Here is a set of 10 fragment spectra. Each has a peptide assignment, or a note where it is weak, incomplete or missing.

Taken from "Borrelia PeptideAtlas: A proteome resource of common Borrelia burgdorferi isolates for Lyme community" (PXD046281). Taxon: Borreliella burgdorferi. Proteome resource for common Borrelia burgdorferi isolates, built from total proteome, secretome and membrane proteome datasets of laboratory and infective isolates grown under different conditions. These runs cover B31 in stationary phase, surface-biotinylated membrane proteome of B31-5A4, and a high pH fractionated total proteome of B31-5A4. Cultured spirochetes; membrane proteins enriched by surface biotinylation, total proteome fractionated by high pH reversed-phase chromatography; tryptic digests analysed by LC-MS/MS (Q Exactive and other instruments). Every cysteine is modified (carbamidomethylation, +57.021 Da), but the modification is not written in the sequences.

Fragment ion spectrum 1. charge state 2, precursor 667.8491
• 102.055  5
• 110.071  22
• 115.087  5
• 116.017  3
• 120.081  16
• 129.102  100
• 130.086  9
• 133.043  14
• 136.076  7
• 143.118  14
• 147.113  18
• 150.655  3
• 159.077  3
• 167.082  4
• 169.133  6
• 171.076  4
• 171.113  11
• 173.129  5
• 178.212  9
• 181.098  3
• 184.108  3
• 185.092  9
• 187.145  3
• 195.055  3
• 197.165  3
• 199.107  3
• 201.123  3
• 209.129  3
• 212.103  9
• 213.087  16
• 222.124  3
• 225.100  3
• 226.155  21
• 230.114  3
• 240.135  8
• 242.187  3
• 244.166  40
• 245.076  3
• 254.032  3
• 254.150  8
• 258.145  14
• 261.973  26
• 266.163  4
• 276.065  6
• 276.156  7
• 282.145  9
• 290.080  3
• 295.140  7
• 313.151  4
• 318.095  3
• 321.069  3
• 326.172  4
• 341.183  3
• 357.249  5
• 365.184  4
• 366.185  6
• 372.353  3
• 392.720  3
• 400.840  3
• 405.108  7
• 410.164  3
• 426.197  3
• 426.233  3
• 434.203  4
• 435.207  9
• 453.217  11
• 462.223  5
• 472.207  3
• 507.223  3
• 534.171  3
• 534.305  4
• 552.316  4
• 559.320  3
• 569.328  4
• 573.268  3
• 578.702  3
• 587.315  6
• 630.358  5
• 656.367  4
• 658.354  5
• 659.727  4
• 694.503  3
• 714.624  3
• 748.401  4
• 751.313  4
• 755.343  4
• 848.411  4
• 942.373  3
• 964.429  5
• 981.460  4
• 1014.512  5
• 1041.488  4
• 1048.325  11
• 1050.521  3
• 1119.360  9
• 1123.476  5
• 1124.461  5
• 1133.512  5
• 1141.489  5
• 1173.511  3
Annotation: -
Best hit: unidentified

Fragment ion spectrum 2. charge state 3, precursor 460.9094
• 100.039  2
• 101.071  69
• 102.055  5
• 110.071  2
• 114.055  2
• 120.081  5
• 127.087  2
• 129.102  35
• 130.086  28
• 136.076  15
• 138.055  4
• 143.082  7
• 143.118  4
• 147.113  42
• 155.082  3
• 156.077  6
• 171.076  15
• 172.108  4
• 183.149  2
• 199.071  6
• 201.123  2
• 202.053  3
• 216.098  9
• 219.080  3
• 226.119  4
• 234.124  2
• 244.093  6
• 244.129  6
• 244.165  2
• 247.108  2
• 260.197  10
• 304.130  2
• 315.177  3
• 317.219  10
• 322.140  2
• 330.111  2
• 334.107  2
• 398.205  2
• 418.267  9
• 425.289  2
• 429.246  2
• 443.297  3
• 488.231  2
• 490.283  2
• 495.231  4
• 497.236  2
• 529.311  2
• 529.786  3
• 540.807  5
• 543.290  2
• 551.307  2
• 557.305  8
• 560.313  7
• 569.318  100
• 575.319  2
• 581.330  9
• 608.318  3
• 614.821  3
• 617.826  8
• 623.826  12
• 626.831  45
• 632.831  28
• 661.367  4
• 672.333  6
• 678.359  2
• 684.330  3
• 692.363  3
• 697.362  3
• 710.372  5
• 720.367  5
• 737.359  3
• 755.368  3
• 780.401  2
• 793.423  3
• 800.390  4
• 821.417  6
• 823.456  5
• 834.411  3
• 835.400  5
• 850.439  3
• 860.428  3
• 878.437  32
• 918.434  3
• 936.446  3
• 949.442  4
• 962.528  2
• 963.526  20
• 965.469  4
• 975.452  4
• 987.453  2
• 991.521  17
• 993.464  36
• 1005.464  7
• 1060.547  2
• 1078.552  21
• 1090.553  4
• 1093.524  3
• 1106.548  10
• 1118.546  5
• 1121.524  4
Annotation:
147.113,y1
260.197,y2
143.082,b2(2+)
878.437,b7
993.464,b8
497.236,b8(2+)
1121.524,b9
129.102,y1-H2O
130.086,y1-NH3
991.521,y8-H2O
1078.552,y9-H2O
581.330,b5-NH3
860.428,b7-H2O
975.452,b8-H2O
488.231,b8-H2O(2+)
143.118,a1
850.439,a7
965.469,a8
1093.524,a9
101.071,immonium Q
Best hit: (ac)-KNSILIS(ph)N(deam)QIK
Probability correct: 20%
Alternatives: (ac)-KN(deam)S(ph)ILISNQIK (prob. 15%); (ac)-KNS(ph)ILISN(deam)QIK (prob. 10%)

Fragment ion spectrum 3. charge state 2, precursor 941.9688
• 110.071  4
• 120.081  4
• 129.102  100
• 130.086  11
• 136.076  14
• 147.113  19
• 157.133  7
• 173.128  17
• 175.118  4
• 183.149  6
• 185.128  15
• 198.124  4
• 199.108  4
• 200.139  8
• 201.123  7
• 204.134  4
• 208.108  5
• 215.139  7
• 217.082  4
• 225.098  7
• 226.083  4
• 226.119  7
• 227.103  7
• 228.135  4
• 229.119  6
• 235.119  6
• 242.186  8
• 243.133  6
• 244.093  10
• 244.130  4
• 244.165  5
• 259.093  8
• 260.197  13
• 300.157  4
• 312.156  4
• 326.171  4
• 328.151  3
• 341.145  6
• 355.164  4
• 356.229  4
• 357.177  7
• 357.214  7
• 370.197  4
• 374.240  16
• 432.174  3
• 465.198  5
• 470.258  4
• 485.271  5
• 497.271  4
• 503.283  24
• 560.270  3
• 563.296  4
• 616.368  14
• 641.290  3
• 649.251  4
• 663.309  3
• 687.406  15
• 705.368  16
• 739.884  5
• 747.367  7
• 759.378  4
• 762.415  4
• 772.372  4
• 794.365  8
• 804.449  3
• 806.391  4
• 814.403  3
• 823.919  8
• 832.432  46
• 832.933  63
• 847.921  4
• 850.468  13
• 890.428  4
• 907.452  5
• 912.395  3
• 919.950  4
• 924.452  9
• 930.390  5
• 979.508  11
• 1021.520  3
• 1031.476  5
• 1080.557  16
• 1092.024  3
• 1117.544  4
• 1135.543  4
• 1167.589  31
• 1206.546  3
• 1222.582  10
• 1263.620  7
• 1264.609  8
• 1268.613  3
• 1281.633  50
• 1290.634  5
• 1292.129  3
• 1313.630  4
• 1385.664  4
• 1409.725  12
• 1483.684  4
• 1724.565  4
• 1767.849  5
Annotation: -
Best hit: unknown

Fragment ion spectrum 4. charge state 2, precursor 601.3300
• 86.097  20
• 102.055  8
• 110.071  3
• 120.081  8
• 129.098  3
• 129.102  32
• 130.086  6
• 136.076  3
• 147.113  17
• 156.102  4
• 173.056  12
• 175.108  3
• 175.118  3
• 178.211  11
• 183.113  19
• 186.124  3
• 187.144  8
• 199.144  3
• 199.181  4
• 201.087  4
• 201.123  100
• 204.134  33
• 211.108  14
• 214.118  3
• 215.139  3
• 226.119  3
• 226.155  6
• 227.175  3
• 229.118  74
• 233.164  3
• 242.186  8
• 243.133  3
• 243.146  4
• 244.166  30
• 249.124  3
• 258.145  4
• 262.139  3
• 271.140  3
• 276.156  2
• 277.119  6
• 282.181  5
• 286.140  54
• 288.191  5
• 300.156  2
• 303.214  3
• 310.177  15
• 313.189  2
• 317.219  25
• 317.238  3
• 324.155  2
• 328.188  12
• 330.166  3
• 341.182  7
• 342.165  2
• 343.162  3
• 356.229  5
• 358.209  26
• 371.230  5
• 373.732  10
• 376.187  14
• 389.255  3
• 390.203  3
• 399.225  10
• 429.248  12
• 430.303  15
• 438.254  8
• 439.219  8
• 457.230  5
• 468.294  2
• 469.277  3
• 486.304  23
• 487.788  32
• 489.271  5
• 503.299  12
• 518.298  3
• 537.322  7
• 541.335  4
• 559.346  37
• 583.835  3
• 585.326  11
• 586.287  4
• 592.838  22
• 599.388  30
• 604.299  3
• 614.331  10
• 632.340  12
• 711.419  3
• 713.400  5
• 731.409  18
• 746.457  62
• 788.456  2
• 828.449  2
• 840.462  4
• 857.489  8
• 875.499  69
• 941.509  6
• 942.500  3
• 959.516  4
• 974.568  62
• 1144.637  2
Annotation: -
Best hit: unidentified

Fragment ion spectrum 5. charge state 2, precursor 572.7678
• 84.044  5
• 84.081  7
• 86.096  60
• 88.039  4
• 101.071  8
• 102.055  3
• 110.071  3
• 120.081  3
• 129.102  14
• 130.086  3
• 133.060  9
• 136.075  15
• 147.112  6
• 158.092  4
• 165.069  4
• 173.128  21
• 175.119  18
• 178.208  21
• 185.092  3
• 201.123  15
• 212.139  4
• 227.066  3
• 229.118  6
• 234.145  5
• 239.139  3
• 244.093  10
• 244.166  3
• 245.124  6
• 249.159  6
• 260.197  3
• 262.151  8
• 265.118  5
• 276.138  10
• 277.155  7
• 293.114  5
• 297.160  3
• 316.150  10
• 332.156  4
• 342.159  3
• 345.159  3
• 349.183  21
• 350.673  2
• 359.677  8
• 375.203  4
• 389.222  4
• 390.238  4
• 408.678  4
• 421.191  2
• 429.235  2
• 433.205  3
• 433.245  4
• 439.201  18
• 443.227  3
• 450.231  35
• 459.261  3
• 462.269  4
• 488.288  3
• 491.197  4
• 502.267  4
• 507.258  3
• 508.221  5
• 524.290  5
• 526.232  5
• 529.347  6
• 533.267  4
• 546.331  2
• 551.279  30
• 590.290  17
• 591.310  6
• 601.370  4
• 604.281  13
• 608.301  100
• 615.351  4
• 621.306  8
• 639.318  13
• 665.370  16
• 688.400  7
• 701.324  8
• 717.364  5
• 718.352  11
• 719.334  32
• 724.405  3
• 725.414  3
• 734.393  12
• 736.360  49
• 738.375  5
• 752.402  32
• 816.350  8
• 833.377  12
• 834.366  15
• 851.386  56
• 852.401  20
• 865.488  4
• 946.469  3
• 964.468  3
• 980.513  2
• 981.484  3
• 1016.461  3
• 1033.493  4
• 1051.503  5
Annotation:
175.119,y1
262.151,y2
450.231,y4
201.123,b2
316.150,b3
158.092,y1-NH3
245.124,y2-NH3
433.205,y4-NH3
173.128,a2
86.096,immonium L/I
Best hit: SIN(deam)VLS(ph)STSR
Probability correct: 95%

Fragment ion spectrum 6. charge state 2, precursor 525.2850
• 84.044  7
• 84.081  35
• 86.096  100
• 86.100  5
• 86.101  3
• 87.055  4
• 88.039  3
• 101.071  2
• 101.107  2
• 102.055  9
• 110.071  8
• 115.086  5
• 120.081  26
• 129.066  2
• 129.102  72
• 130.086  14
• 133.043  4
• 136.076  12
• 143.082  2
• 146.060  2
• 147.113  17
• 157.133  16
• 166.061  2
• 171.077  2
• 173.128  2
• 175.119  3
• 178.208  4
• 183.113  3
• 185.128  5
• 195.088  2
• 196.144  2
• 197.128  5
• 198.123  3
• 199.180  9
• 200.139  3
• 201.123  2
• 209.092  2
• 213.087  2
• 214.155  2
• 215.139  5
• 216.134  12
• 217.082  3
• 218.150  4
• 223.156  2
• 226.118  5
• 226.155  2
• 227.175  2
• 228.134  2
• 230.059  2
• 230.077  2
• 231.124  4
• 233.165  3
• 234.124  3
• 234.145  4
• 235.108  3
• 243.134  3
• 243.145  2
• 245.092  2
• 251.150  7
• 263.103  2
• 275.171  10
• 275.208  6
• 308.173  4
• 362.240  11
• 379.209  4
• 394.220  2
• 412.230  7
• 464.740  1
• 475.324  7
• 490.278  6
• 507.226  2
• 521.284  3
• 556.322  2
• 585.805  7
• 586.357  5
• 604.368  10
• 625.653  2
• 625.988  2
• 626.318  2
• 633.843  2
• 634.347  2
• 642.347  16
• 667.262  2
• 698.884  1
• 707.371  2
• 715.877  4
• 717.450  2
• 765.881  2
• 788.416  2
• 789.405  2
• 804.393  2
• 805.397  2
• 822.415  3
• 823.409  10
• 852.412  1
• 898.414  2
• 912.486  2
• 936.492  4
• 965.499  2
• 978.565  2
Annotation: -
Best hit: unassigned

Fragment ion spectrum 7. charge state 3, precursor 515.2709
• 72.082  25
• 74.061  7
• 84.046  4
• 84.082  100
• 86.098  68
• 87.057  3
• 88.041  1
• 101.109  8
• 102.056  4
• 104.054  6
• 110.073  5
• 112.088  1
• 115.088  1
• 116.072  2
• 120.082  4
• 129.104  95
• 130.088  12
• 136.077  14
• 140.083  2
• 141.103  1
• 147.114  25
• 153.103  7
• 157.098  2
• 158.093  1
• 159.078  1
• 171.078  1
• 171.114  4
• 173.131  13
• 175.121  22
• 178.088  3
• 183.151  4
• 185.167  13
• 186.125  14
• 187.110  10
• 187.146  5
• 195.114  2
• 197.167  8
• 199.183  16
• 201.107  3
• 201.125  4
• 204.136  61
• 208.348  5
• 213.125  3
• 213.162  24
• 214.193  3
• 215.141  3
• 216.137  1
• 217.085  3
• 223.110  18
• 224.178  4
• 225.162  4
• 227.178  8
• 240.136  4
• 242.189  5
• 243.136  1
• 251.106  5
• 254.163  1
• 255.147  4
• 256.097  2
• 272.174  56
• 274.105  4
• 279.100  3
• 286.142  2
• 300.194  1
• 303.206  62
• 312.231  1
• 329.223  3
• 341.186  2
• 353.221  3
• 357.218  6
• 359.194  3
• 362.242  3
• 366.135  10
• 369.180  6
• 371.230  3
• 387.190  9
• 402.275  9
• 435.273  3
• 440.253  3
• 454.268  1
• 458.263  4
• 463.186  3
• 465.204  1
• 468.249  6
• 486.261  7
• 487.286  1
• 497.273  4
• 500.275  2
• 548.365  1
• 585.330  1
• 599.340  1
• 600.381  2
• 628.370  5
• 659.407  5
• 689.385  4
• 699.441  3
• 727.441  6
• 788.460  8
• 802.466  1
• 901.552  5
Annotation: -
Best hit: no reliable match

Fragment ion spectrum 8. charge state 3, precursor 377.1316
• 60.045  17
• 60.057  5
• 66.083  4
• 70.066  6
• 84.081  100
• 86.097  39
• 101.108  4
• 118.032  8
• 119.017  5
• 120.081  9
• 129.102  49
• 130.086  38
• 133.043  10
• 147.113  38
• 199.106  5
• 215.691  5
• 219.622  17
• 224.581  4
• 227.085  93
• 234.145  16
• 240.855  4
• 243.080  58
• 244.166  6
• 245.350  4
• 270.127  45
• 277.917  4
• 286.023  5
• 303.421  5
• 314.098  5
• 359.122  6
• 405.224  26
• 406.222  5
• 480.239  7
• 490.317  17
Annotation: -
Best hit: no reliable match

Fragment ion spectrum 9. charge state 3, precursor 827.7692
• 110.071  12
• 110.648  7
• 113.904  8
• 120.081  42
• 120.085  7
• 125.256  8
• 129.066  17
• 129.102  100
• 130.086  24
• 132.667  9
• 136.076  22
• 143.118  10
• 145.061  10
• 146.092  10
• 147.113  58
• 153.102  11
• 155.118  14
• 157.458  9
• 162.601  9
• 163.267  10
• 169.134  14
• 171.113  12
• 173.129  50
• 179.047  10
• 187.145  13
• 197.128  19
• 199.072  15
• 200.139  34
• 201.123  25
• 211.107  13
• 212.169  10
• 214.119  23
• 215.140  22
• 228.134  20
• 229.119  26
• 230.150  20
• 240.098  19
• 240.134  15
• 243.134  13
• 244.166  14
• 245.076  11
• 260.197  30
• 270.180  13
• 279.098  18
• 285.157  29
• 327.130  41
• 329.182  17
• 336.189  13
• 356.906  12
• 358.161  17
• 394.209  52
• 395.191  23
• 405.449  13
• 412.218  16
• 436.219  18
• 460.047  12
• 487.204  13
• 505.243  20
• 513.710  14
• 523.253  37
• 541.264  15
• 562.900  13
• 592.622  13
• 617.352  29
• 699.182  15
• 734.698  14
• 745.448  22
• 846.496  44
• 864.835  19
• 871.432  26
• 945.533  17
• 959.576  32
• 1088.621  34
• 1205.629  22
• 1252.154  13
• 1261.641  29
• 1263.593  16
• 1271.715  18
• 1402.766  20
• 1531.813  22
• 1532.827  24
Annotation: -
Best hit: no reliable match

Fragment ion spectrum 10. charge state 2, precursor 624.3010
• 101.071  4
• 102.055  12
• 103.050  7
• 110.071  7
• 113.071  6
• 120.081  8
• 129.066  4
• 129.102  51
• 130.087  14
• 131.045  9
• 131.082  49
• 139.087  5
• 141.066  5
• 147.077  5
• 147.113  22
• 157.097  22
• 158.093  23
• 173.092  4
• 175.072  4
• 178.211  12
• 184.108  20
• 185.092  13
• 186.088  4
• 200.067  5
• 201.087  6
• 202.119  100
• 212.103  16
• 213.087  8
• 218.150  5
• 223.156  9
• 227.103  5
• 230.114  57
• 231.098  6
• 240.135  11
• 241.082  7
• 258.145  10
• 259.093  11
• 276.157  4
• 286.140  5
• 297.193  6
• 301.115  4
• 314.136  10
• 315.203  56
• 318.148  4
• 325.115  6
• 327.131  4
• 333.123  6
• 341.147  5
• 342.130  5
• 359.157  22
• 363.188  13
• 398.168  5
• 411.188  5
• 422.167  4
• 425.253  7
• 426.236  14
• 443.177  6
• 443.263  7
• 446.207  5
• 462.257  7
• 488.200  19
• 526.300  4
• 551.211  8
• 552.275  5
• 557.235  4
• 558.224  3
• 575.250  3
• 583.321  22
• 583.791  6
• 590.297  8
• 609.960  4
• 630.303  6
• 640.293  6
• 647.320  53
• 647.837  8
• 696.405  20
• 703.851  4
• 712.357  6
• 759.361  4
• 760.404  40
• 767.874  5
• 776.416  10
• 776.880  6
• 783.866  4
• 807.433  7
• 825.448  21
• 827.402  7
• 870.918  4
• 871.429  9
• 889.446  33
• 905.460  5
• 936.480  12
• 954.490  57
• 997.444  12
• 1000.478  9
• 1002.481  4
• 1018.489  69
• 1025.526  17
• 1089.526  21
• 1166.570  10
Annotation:
147.113,y1
276.157,y2
363.188,y3
1018.489,y8
230.114,b2
129.102,y1-H2O
130.087,y1-NH3
258.145,y2-H2O
807.433,y7-H3PO4
1000.478,y8-H2O
212.103,b2-H2O
213.087,b2-NH3
426.236,b4-H3PO4
202.119,a2
315.203,a3
101.071,immonium Q
102.055,immonium E
120.081,immonium F
Best hit: TQIT(ph)TLFSEK
Probability correct: 50%
Alternatives: TQITT(ph)LFSEK (prob. 50%)